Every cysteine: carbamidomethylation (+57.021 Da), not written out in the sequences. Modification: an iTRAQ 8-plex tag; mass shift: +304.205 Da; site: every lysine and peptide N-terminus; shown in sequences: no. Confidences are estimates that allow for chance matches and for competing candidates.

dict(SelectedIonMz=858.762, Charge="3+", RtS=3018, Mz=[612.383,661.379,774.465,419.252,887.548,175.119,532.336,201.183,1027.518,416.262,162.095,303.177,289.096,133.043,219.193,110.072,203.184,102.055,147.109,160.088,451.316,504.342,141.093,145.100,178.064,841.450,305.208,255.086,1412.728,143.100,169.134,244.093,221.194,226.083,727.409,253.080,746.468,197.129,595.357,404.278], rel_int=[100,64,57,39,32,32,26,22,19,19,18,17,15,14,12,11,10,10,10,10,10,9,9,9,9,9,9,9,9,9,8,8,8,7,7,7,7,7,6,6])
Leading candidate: NIELICQENEGENDPVLQR - 0.99
PTMs: only the fixed ones; Intensity explained: 73%; Backbone bonds with an ion: 12 of 18; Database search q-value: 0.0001; Taxon: Homo sapiens
Fragment annotation: {"175.119": "y1", "303.177": "y2", "416.262": "y3", "612.383": "y5", "727.409": "y6", "841.450": "y7", "1027.518": "y9", "419.252": "b1", "532.336": "b2", "661.379": "b3", "774.465": "b4", "887.548": "b5", "595.357": "y5-NH3", "504.342": "a2", "746.468": "a4", "169.134": "internal PV-CO", "197.129": "internal PV", "226.083": "internal EN-H2O", "244.093": "internal EN", "289.096": "internal CQ", "102.055": "Imm-E", "133.043": "Imm-C(cam)"}

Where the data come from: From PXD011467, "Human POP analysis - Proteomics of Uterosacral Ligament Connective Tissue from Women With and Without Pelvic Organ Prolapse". Species: Homo sapiens. Sample details: material: uterosacral ligament connective tissue. The peptides come from proteins digested with trypsin. Measured on Q Exactive.